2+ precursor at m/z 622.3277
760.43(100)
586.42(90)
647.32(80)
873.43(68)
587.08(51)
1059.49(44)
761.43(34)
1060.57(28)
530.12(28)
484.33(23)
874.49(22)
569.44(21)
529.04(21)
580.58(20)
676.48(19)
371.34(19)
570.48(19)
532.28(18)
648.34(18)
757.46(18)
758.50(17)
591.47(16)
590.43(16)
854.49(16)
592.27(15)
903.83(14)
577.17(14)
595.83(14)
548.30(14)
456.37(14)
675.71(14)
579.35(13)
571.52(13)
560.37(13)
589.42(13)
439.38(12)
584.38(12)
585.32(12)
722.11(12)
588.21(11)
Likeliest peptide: LAGELLDAAE(cam)GK
ID confidence: medium, 65%
Fragment matches: 371.34 b4, 456.37 a5, 484.33 b5, 532.28 y5, 579.35 b6-H2O, 647.32 y6, 648.34 y6 isotope, 760.43 y7, 761.43 y7 isotope, 854.49 b9, 873.43 y8, 874.49 y8 isotope, 1059.49 y10, 1060.57 y10 isotope

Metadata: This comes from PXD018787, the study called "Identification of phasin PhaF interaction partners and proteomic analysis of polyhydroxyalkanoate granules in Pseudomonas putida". Species of origin: Pseudomonas putida KT2440. The sample: strain: KT2440; material: PHA granules; medium: M63 nitrogen-limited minimal medium with 15 mM sodium octanoate; time: 24 hours; extract: sucrose gradient granule isolation. The protein sample was treated with trypsin for digestion. The instrument was LTQ Orbitrap Velos, and the fragmentation method was CID. Fragment m/z values are accurate only to about 0.5.